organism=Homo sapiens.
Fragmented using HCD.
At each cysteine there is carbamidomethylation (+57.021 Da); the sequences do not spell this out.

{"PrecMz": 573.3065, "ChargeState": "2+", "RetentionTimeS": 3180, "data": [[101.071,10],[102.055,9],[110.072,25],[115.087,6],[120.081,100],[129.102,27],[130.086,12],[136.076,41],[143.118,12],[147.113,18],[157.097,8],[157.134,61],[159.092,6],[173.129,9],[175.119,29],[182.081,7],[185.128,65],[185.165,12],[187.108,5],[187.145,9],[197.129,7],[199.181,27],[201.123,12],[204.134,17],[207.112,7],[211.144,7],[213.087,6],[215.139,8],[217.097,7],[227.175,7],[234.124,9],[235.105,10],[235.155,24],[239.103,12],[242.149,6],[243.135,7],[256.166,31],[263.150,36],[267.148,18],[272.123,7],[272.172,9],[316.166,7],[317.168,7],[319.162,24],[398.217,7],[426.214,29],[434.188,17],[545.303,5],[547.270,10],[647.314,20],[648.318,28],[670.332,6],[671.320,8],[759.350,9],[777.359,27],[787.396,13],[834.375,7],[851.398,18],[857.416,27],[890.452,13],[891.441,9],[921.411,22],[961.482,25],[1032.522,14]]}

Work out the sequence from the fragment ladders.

In neutral form, the 2+ precursor at m/z 573.3065 has a mass of 1144.598 Da.

We read the y series from the C-terminus, starting from water plus a proton (19.018):
y1 147.113: +128.095 = K
y2 204.134: +57.021 = G
y3 319.162: +115.028 = maybe D
y4 434.188: +115.026 = D
y5 547.270: +113.082 = L/I
y6 648.318: +101.048 = T
y7 777.359: +129.041 = E
y8 890.452: +113.093 = L/I
y9 961.482: +71.030 = A
y10 1032.522: +71.040 = A
Subtract the last y ion from the whole peptide (MH+): 113.08 = L/I

b series read N-terminus first; origin at a proton (1.007):
b2 185.128: +184.121 = a gap consistent with A + L/I
b3 256.166: +71.038 = A

Putting the steps together: LAALETLD<gap 115.028>GK. This is not a full sequence. Mass does not tell L from I, so L stands for either.

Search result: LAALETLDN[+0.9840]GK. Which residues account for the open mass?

115.028 Da is N[+0.9840], whose residues add up to 115.027.
Calculated mass 1144.598 Da; observed 1144.598 Da.

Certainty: very strong, 99%
Ion assignments:
Imm-E: 102.055
y1-H2O: 129.102
y1-NH3: 130.086
y1: 147.113
a2: 157.134
b2: 185.128
y2-NH3: 187.108
y2: 204.134
b3: 256.166
y3: 319.162
y4: 434.188
y5: 547.270
y6: 648.318
y7-H2O: 759.350
y7: 777.359
y8: 890.452
y9: 961.482
y10: 1032.522